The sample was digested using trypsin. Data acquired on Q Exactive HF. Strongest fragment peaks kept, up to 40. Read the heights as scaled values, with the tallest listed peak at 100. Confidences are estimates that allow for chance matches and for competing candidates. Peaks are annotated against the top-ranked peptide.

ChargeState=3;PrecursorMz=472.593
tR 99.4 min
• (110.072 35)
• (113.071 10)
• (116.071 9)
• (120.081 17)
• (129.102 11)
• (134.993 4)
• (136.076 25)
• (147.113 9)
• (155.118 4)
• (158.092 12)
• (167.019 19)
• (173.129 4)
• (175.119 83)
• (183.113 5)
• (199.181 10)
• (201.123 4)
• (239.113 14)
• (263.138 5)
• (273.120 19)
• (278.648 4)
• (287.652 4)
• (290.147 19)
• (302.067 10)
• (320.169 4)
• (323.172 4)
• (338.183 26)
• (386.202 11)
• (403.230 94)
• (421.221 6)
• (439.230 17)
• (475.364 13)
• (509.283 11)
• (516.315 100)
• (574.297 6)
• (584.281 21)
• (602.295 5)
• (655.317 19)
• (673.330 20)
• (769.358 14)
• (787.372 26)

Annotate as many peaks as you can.
175.119 → y1
290.147 → y2
403.230 → y3
516.315 → y4
201.123 → b2
338.183 → b3
439.230 → b4
602.295 → b5
673.330 → b6
787.372 → b7
158.092 → y1-17
273.120 → y2-17
386.202 → y3-17
183.113 → b2-18
320.169 → b3-18
421.221 → b4-18
584.281 → b5-18
655.317 → b6-18
769.358 → b7-18
173.129 → a2
574.297 → a5
239.113 → int HT
110.072 → immonium H
136.076 → immonium Y

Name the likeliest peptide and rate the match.
SLHTYANILLDR [near certain]

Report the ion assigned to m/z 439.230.
Assignment for m/z 439.230: b4, i.e. the first 4 residues (SLHT), charge 1+.

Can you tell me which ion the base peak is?
At m/z 516.315 the ion is y4, which denotes the last 4 residues (LLDR), charge 1+.